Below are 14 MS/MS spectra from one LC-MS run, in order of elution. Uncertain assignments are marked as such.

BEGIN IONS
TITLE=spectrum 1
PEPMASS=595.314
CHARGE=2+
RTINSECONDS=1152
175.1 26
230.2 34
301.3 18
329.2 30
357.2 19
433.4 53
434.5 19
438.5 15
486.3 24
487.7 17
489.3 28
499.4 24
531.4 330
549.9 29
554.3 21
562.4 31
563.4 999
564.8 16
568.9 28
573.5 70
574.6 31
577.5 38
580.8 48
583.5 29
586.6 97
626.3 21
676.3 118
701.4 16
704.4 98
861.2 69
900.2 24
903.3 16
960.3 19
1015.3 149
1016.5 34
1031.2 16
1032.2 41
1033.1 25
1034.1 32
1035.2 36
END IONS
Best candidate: (tmt)-VC(cam)TNPVDR 0.98
Modified residues: a TMT 6/10/11-plex tag on the N-terminus and carbamidomethylation on C2
Formula: C46[13C]4H85N14[15N]O16S
Calculated monoisotopic mass: 1188.6124 Da
Protein match: General transcription factor 3C polypeptide 5 (GTF3C5, Q9Y5Q8)
Residues: 241-248
Taxon: Homo sapiens
Annotation: y1 +R (175.1) | y4 +PVD (486.3) | b1 +(tmt)-V (329.2) | b2 +C(cam) (489.3) | b4 +TN (704.4) | a3 (562.4) | a4 (676.3) | p-H2O(2+) (586.6)

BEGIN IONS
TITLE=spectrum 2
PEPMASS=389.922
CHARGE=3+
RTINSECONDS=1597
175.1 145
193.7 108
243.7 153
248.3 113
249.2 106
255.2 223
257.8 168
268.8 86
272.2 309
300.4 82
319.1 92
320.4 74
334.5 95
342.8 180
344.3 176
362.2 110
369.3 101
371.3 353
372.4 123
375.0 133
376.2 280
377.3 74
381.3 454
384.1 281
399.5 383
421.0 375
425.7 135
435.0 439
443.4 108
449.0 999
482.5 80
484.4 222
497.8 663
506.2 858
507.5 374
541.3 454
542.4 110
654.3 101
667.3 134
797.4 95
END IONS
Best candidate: (tmt)-RQLGLVPR 0.99
Modified residues: a TMT 6/10/11-plex tag on the N-terminus
Formula: C49[13C]4H95N16[15N]O12
Calculated monoisotopic mass: 1166.7451 Da
Protein match: Nuclear pore complex protein Nup98-Nup96 (NUP98, P52948)
Residues: 1113-1120
Taxon: Homo sapiens
Annotation: y1 +R (175.1) | y2 +P (272.2) | y3 +V (371.3) | y4 +L (484.4) | y5 +G (541.3) | y6 +L (654.3) | b1(2+) +(tmt)-R (193.7) | b2(2+) +Q (257.8) | b4(2+) +LG (342.8) | b5(2+) +L (399.5) | b6(2+) +V (449.0) | y2-NH3 (255.2) | p-H2O(3+) (384.1) | y3 iso1 (372.4) | y5 iso1 (542.4)

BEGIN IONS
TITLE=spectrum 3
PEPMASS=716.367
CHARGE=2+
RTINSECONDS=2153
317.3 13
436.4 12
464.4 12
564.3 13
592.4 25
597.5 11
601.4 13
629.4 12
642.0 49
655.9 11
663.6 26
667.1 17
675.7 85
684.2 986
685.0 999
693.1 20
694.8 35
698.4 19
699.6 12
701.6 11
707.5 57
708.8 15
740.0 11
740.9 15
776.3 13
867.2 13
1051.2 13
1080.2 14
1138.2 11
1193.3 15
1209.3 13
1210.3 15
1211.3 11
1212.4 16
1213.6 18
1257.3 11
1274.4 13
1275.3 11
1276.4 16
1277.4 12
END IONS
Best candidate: (tmt)-SFQM(ox)QYNLR 0.90
Modified residues: a TMT 6/10/11-plex tag on the N-terminus and oxidation on M4
Formula: C60[13C]4H99N16[15N]O18S
Calculated monoisotopic mass: 1430.7179 Da
Protein match: Aspartate--tRNA ligase, mitochondrial (DARS2, Q6PI48)
Residues: 180-188
Taxon: Homo sapiens
Annotation: b3 +(tmt)-SFQ (592.4)

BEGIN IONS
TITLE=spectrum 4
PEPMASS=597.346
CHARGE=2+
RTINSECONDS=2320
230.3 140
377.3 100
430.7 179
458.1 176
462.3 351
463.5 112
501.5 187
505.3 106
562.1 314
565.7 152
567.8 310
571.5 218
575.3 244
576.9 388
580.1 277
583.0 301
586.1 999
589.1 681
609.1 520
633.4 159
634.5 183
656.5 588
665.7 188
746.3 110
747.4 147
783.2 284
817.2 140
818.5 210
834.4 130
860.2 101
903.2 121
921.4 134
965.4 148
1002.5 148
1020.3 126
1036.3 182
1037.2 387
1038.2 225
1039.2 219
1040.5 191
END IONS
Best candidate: (tmt)-FQQISSVR 0.90
Modified residues: a TMT 6/10/11-plex tag on the N-terminus
Formula: C50[13C]4H89N14[15N]O15
Calculated monoisotopic mass: 1192.6767 Da
Protein match: Synaptogyrin-3 (SYNGR3, O43761)
Residues: 92-99
Taxon: Homo sapiens
Annotation: b1 +(tmt)-F (377.3) | b2 +Q (505.3) | b3 +Q (633.4) | b4 +I (746.3) | b7-NH3 (1002.5)

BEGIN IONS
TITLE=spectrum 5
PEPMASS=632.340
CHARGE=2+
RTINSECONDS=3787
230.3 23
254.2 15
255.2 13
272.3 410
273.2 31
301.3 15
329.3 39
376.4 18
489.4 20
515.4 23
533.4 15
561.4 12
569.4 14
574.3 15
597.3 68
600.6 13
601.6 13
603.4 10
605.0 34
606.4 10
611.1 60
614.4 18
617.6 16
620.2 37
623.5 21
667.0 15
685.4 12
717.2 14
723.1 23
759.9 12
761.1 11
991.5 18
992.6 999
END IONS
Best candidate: (tmt)-GFQMLADPR 0.70
Annotation: y2 +PR (272.3) | y8(2+) (489.4) | b7 (992.6) | p-H2O(2+) (623.5)

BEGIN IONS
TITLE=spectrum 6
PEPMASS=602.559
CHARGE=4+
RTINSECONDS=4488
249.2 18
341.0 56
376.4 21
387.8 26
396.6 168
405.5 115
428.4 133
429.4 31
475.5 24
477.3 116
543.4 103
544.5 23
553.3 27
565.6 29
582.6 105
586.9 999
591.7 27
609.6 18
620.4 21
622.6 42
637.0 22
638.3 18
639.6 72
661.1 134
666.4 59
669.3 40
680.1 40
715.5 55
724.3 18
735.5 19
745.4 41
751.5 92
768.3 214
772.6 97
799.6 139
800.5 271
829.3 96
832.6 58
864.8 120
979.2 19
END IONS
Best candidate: (tmt)-M(ox)C(cam)TLIDK(tmt)FDEHDGPVR 0.99
Modified residues: a TMT 6/10/11-plex tag on the N-terminus, oxidation on M1, carbamidomethylation on C2 and a TMT 6/10/11-plex tag on K7
Formula: C98[13C]8H169N25[15N]2O32S2
Calculated monoisotopic mass: 2406.2077 Da
Protein match: Coatomer subunit alpha (COPA, P53621)
Residues: 40-55
Taxon: Homo sapiens
Annotation: y4 (428.4) | y5 +D (543.4) | y6(2+) +H (341.0) | y7(2+) +E (405.5) | y10(3+) +K(tmt)FD (477.3) | y11(2+) +D (772.6) | y12(2+) +I (829.3) | b4 (751.5) | b10(2+) (864.8) | b12(3+) +HD (661.1) | b3-H2O (620.4) | y4 iso1 (429.4) | y5 iso1 (544.5)

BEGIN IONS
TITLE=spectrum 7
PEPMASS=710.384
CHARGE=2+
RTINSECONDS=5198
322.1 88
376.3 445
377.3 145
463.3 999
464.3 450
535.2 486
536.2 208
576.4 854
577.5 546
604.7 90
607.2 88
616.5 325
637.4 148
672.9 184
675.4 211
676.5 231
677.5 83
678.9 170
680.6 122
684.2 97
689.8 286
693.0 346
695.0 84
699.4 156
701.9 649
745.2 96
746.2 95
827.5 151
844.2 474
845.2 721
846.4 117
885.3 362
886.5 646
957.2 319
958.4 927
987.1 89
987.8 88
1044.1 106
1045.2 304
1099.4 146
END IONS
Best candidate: (ac)-M(ox)EDTPLVISK(tmt) 0.99
Modified residues: acetylation on the N-terminus, oxidation on M1 and a TMT 6/10/11-plex tag on K10
Formula: C59[13C]4H107N12[15N]O21S
Calculated monoisotopic mass: 1418.7530 Da
Protein match: Proteasome assembly chaperone 3 (PSMG3, Q9BT73)
Residues: 1-10
Taxon: Homo sapiens
Annotation: y1 +K(tmt) (376.3) | y2 +S (463.3) | y3 +I (576.4) | y4 +V (675.4) | y6 +PL (885.3) | b4 (535.2) | b6 +PL (745.2) | b7 +V (844.2) | b8 +I (957.2) | y1 iso1 (377.3) | b4 iso1 (536.2)

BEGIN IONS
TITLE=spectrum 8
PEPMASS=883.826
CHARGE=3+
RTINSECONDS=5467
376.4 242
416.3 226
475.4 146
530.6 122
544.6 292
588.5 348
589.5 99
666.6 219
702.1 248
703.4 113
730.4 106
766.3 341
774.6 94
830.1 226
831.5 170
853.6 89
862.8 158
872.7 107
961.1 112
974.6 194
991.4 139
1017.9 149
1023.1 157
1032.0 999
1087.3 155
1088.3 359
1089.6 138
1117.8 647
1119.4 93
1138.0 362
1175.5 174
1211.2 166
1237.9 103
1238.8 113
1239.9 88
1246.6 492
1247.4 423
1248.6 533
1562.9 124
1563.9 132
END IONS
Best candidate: (tmt)-ADSINK(tmt)PFAQQC(cam)QDLVK(tmt) 0.99
Modified residues: a TMT 6/10/11-plex tag on the N-terminus, a TMT 6/10/11-plex tag on K6, carbamidomethylation on C12 and a TMT 6/10/11-plex tag on K17
Formula: C108[13C]12H196N27[15N]3O34S
Calculated monoisotopic mass: 2648.4565 Da
Protein match: Sphingomyelin phosphodiesterase 4 (SMPD4, Q9NXE4)
Residues: 57-73
Taxon: Homo sapiens
Annotation: y1 +K(tmt) (376.4) | y2 +V (475.4) | y3 +L (588.5) | y4 +D (703.4) | y5 +Q (831.5) | y6 +C(cam) (991.4) | y7 +Q (1119.4) | y11 (1562.9) | y13(2+) +NK(tmt) (1017.9) | y15(2+) +SI (1117.8) | y16(2+) +D (1175.5) | b2 +(tmt)-AD (416.3) | b5 +SIN (730.4) | b6(2+) +K(tmt) (544.6) | b8(2+) +PF (666.6) | b9(2+) +A (702.1) | b10(2+) +Q (766.3) | b11(2+) +Q (830.1) | b14(2+) +C(cam)QD (1032.0) | b15(2+) +L (1088.3) | b16(2+) +V (1138.0) | y3 iso1 (589.5) | y11 iso1 (1563.9)

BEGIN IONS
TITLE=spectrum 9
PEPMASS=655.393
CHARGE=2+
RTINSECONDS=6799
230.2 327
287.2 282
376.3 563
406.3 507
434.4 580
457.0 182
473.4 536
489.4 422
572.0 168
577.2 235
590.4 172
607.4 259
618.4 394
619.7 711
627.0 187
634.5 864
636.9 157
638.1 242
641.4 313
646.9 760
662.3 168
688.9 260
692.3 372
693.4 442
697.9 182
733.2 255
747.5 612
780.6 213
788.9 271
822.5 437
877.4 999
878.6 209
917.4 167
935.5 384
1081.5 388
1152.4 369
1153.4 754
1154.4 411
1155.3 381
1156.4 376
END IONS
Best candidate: (tmt)-SFLDELK(tmt) 0.90
Modified residues: a TMT 6/10/11-plex tag on the N-terminus and a TMT 6/10/11-plex tag on K7
Formula: C55[13C]8H102N10[15N]2O17
Calculated monoisotopic mass: 1308.7695 Da
Protein match: Condensin-2 complex subunit G2 (NCAPG2, Q86XI2)
Residues: 1061-1067
Taxon: Homo sapiens
Annotation: y1 +K(tmt) (376.3) | y2 +L (489.4) | y3 +E (618.4) | y4 +D (733.2) | b3 +(tmt)-SFL (577.2) | b4 +D (692.3)

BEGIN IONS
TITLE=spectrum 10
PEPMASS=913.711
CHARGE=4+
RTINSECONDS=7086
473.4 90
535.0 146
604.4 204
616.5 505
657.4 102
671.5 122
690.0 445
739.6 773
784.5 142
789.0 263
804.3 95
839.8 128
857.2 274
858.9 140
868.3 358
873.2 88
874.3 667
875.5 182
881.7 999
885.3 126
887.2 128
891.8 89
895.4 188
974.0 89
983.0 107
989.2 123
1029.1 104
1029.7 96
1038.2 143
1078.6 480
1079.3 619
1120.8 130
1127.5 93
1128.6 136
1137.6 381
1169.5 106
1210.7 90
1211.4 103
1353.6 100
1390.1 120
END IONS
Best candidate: (tmt)-TEDGTANAGSDYEFTEGTVVFK(tmt)PGDTQK(tmt) 0.90
Modified residues: a TMT 6/10/11-plex tag on the N-terminus, a TMT 6/10/11-plex tag on K22 and a TMT 6/10/11-plex tag on K28
Formula: C151[13C]12H250N35[15N]3O56
Calculated monoisotopic mass: 3650.8197 Da
Protein match: Sodium/calcium exchanger 1 (SLC8A1, P32418)
Residues: 446-473
Taxon: Homo sapiens
Annotation: y6 (874.3) | y7(2+) +K(tmt) (616.5) | y8(2+) +F (690.0) | y9(2+) +V (739.6) | y10(2+) +V (789.0) | y11(2+) +T (839.8) | y12(2+) +G (868.3) | y14(2+) +TE (983.0) | b6 (804.3) | b20(2+) (1137.6) | b21(2+) +F (1211.4) | b22(2+) +K(tmt) (1390.1) | b19-H2O(2+) (1079.3) | b20-H2O(2+) (1128.6) | y23(3+) or y14-H2O(2+) (974.0) | y6 iso1 (875.5)

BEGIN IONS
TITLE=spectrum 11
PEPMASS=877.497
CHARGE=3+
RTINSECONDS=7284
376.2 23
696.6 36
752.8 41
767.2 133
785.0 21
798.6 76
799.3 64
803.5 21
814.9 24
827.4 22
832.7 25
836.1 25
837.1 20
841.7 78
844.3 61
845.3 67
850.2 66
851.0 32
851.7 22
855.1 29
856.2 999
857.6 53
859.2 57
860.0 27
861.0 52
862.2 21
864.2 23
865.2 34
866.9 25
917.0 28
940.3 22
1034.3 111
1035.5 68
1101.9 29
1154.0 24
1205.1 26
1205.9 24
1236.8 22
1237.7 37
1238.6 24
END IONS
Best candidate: (tmt)-EYM(ox)ESLQLK(tmt)PGEVIYK(tmt) 0.90
Modified residues: a TMT 6/10/11-plex tag on the N-terminus, oxidation on M3, a TMT 6/10/11-plex tag on K9 and a TMT 6/10/11-plex tag on K16
Formula: C112[13C]12H199N22[15N]3O34S
Calculated monoisotopic mass: 2629.4646 Da
Protein match: Palmitoyltransferase ZDHHC7 (ZDHHC7, Q9NXF8)
Residues: 116-131
Taxon: Homo sapiens
Annotation: y7 (1034.3) | y8(2+) +K(tmt) (696.6) | y12(2+) (917.0)

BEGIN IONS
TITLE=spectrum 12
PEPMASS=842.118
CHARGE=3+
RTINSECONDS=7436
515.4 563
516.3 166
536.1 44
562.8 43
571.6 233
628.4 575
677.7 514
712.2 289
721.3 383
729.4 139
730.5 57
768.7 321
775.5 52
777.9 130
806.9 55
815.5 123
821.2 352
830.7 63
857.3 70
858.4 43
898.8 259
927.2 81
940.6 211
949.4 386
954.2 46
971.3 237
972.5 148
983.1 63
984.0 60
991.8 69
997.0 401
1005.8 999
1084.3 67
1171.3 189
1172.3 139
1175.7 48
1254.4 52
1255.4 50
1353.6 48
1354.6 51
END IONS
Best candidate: (tmt)-RYAEFSSALVSINQTIPNER 0.99
Modified residues: a TMT 6/10/11-plex tag on the N-terminus
Formula: C108[13C]4H179N30[15N]O35
Calculated monoisotopic mass: 2523.3284 Da
Protein match: Vacuolar protein sorting-associated protein 52 homolog (VPS52, Q8N1B4)
Residues: 512-531
Taxon: Homo sapiens
Annotation: y4 (515.4) | y5 +I (628.4) | y6 +T (729.4) | y7 +Q (857.3) | y8 +N (971.3) | y9 +I (1084.3) | y10 +S (1171.3) | b8(2+) (571.6) | b9 +L (1254.4) | b10 +V (1353.6) | b10(2+) (677.7) | b11(2+) +S (721.3) | b14(2+) +INQ (898.8) | b15(2+) +T (949.4) | b16(2+) +I (1005.8) | b19(2+) +PNE (1175.7) | y4 iso1 (516.3) | y6 iso1 (730.5) | y7 iso1 (858.4) | y8 iso1 (972.5) | y10 iso1 (1172.3) | b9 iso1 (1255.4) | b10 iso1 (1354.6)

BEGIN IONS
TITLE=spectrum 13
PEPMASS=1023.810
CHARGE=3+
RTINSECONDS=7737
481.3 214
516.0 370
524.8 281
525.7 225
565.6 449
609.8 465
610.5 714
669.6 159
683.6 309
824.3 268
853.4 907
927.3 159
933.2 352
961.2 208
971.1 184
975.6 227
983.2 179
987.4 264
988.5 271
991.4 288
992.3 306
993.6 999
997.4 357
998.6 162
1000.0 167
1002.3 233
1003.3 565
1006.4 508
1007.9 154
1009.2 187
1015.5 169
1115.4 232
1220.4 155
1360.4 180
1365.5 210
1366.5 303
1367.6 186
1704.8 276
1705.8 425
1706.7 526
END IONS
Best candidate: (tmt)-TFQAFHSVAFPSC(cam)GPC(cam)LEQQDEER 0.90
Modified residues: a TMT 6/10/11-plex tag on the N-terminus, carbamidomethylation on C13 and carbamidomethylation on C16
Formula: C130[13C]4H198N35[15N]O43S2
Calculated monoisotopic mass: 3068.3959 Da
Protein match: ATP-dependent DNA helicase Q4 (RECQL4, O94761)
Residues: 1073-1096
Taxon: Homo sapiens
Annotation: y7 (933.2) | y11 (1360.4) | y14 +PSC(cam) (1704.8) | b5 (824.3) | b6(2+) +H (481.3) | b7(2+) +S (524.8) | b9(2+) +VA (609.8) | b10 +F (1365.5) | b10(2+) (683.6) | y17-H2O(2+) (1002.3)

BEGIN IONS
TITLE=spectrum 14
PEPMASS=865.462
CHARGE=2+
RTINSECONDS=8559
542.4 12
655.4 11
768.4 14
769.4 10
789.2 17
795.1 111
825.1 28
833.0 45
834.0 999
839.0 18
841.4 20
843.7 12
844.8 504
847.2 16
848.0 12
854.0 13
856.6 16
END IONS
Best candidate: (tmt)-ALQLLQM(ox)YYEGR 0.90
Modified residues: a TMT 6/10/11-plex tag on the N-terminus and oxidation on M7
Formula: C75[13C]4H125N18[15N]O22S
Calculated monoisotopic mass: 1728.9072 Da
Protein match: RNA cytidine acetyltransferase (NAT10, Q9H0A0)
Residues: 644-655
Taxon: Homo sapiens
Annotation: y6 (834.0)

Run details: The sample derives from Homo sapiens. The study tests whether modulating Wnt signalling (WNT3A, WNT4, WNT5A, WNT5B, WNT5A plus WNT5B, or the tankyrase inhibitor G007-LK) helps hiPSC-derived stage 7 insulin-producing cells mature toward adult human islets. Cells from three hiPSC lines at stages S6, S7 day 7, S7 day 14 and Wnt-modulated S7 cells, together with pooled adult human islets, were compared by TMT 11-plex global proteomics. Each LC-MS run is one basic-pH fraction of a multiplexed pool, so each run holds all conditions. Recorded for this sample: run type: fraction series; material: hiPSC-derived pancreatic endocrine cells and adult pancreatic islets (mixed in TMT pool); extract: basic pH reversed-phase peptide fraction. Proteins were digested with trypsin. Fragmentation was carried out by CID, with Orbitrap Fusion as the instrument. Fragment masses are of low resolution, good to about 0.5 m/z.